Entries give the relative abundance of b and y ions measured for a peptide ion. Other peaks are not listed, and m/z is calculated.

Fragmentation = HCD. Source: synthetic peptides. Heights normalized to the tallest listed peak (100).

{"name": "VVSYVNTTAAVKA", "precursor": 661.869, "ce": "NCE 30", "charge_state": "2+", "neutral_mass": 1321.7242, "Mz": [1124.595, 199.144, 661.388, 775.431, 874.499, 662.351, 218.150, 286.176, 449.239, 1037.563, 388.255, 459.293, 560.340, 317.218, 1223.663, 548.308, 612.335, 1006.520], "abundance": [100, 74, 47, 46, 43, 38, 33, 25, 17, 17, 10, 9, 9, 7, 7, 3, 3, 2], "ann": ["y11", "b2", "y7", "y8", "y9", "b6", "y2", "b3", "b4", "y10", "y4", "y5", "y6", "y3", "y12", "b5", "y12²⁺", "b10"]}

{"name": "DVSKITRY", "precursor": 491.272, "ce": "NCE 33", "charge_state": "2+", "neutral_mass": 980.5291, "Mz": [767.441, 552.314, 384.224, 439.230, 680.409, 215.103, 340.708, 433.758, 400.735, 302.135, 338.182, 182.081, 543.314, 430.230], "abundance": [100, 92, 51, 35, 30, 26, 13, 12, 8, 5, 4, 3, 3, 2], "ann": ["y6", "y4", "y6²⁺", "y3", "y5", "b2", "y5²⁺", "y7²⁺", "b7²⁺", "b3", "y2", "y1", "b5", "b4"]}

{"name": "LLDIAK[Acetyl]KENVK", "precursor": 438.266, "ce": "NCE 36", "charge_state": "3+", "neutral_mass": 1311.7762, "Mz": [858.504, 617.362, 429.756, 787.467, 147.113, 489.267, 543.811, 394.237, 486.298, 360.224, 342.202, 600.353, 246.181, 227.175, 971.588, 1086.615], "abundance": [100, 76, 62, 55, 44, 42, 30, 29, 29, 28, 20, 20, 17, 16, 11, 7], "ann": ["y7", "y5", "y7²⁺", "y6", "y1", "y4", "y9²⁺", "y6²⁺", "y8²⁺", "y3", "b3", "y10²⁺", "y2", "b2", "y8", "y9"]}

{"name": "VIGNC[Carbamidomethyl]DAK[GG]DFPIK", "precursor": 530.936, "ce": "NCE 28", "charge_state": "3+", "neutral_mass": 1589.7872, "Mz": [689.825, 746.367, 357.250, 604.292, 213.160, 504.318, 661.314, 619.345, 147.113, 1047.547, 932.520, 861.483, 1207.578, 260.197, 466.764, 431.245, 659.282], "abundance": [100, 40, 23, 18, 16, 16, 16, 13, 12, 11, 8, 7, 4, 3, 3, 2, 1], "ann": ["y11²⁺", "y12²⁺", "y3", "y9²⁺", "b2", "y4", "y10²⁺", "y5", "y1", "y8", "y7", "y6", "y9", "y2", "y7²⁺", "y6²⁺", "b6"]}

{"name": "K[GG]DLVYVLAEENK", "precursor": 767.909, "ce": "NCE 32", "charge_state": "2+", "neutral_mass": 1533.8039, "Mz": [965.494, 703.362, 1064.562, 802.430, 358.172, 570.325, 590.278, 471.256, 1177.646, 261.156, 519.241, 1292.673, 832.456, 147.113, 733.388, 390.198, 945.540], "abundance": [100, 53, 43, 39, 37, 36, 36, 30, 29, 26, 23, 16, 15, 14, 12, 9, 8], "ann": ["y8", "y6", "y9", "y7", "b2", "b4", "y5", "b3", "y10", "y2", "y4", "y11", "b6", "y1", "b5", "y3", "b7"]}

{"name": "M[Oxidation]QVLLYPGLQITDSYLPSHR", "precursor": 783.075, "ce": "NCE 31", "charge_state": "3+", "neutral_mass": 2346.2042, "Mz": [496.263, 1075.517, 792.412, 375.170, 859.442, 276.101, 974.469, 1188.601, 764.401, 488.254, 873.944, 609.347, 601.338, 175.119, 1583.818, 1316.659, 918.475, 772.410, 430.225, 1159.618, 1486.765, 248.635], "abundance": [100, 95, 87, 73, 56, 52, 46, 41, 36, 29, 29, 28, 24, 20, 20, 18, 16, 14, 12, 10, 8, 7], "ann": ["y4", "y9", "y14²⁺", "b3", "y7", "b2", "y8", "y10", "b6", "b4", "y15²⁺", "y5", "b5", "y1", "y14", "y11", "b8", "y6", "y7²⁺", "b10", "y13", "y4²⁺"]}

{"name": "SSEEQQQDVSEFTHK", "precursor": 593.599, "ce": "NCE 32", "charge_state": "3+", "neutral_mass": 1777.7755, "Mz": [748.362, 962.458, 175.071, 847.431, 284.172, 532.288, 1090.516, 661.330, 385.219, 147.113, 433.157, 304.114, 374.685, 932.359, 802.863, 738.342, 689.274, 1218.575, 424.219, 545.762, 561.215, 481.733, 673.820, 846.379], "abundance": [100, 41, 28, 28, 26, 23, 17, 16, 14, 12, 11, 9, 9, 9, 8, 7, 6, 6, 5, 5, 5, 4, 4, 4], "ann": ["y6", "y8", "b2", "y7", "y2", "y4", "y9", "y5", "y3", "y1", "b4", "b3", "y6²⁺", "b8", "y13²⁺", "y12²⁺", "b6", "y10", "y7²⁺", "y9²⁺", "b5", "y8²⁺", "y11²⁺", "y14²⁺"]}

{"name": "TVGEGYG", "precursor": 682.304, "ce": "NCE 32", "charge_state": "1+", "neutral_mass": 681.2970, "Mz": [201.123, 239.103, 296.124, 258.145, 482.188, 387.187, 425.167, 444.209, 607.272], "abundance": [100, 63, 56, 55, 34, 25, 15, 13, 7], "ann": ["b2", "y2", "y3", "b3", "y5", "b4", "y4", "b5", "b6"]}

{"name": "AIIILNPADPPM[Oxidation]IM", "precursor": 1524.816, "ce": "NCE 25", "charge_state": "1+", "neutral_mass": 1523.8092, "Mz": [604.283, 887.400, 411.297, 719.310, 524.381, 638.424, 921.540, 1001.443, 298.213, 507.231, 806.513, 1018.593], "abundance": [100, 27, 7, 6, 5, 5, 5, 5, 3, 3, 2, 2], "ann": ["y5", "y8", "b4", "y6", "b5", "b6", "b9", "y9", "b3", "y4", "b8", "b10"]}

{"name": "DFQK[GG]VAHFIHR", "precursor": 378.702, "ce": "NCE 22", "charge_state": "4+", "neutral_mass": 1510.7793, "Mz": [440.251, 390.717, 572.330, 417.235, 374.549, 355.198, 263.103, 425.262, 466.258, 175.119, 286.669, 312.178, 391.161, 709.389, 561.320, 293.836, 633.299, 317.153], "abundance": [100, 75, 58, 55, 54, 47, 39, 32, 19, 17, 15, 14, 10, 9, 8, 6, 6, 5], "ann": ["y7²⁺", "y6²⁺", "y4", "y9³⁺", "y8³⁺", "y5²⁺", "b2", "y3", "y10³⁺", "y1", "y4²⁺", "y2", "b3", "y5", "y8²⁺", "y7³⁺", "b4", "b4²⁺"]}

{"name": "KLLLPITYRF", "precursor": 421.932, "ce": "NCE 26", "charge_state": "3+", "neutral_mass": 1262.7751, "Mz": [586.298, 468.354, 565.407, 485.251, 398.721, 678.491, 699.382, 283.207, 293.653, 355.270, 796.435, 322.187, 390.273], "abundance": [100, 67, 34, 19, 11, 10, 10, 9, 8, 5, 3, 2, 2], "ann": ["y4", "b4", "b5", "y3", "y6²⁺", "b6", "y5", "b5²⁺", "y4²⁺", "b3", "y6", "y2", "b7²⁺"]}